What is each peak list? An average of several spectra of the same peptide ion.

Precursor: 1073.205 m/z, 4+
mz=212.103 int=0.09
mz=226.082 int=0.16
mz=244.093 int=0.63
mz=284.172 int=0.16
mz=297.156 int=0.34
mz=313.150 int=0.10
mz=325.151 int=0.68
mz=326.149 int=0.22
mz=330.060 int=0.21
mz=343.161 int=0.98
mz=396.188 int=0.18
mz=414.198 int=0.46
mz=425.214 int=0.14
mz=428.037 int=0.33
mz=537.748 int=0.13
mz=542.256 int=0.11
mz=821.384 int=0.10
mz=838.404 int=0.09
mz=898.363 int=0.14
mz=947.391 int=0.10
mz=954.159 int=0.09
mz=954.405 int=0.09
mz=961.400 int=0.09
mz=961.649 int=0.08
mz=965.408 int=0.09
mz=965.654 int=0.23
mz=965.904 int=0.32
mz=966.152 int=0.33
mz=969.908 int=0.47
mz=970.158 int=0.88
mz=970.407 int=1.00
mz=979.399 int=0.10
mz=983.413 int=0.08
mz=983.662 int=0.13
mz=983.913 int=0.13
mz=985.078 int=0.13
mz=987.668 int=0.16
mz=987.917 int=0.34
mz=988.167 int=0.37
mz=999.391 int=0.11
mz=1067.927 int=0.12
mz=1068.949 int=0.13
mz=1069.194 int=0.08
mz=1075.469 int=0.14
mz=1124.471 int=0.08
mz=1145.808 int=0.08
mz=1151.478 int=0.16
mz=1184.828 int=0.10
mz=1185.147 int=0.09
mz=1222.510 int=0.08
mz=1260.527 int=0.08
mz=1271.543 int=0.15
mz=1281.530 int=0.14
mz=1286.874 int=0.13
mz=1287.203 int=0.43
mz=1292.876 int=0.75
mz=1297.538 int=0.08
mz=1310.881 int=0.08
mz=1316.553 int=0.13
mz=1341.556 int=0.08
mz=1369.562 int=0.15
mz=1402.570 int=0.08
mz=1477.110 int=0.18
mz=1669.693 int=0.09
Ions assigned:
212.103: int. PN
226.082: b2-H2O
244.093: b2
284.172: y2
325.151: b3-H2O
326.149: int. PNN
343.161: b3
396.188: b4-H2O
414.198: b4
425.214: int. PNNV
537.748: y9^2
542.256: y4
821.384: b8-NH3
838.404: b8
898.363: y16^2
985.078: y28^3
987.668: y38^4
987.917: y38^4 M+1
988.167: y38^4 M+2
999.391: y18^2
1067.927: y19^2
1068.949: prec-NH3^4
1069.194: prec-NH3^4 M+1
1124.471: y20^2
1151.478: y33^3
1222.510: y35^3
1260.527: y36^3
1292.876: y37^3
1297.538: y24^2
1316.553: y38^3
1369.562: y26^2
1477.110: y28^2
Likeliest peptide: ENVAPNNVDNNGVNTGSGGTMLHSDGSSM[+15.9949]NNDGMTKDEEHK
Probability: 70%
Also possible: ENVAPNNVDNNGVNTGSGGTMLHSDGSSMNNDGM[+15.9949]TKDEEHK (prob. 15%)

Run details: The specimen is from Escherichia coli. The method of fragmentation was HCD.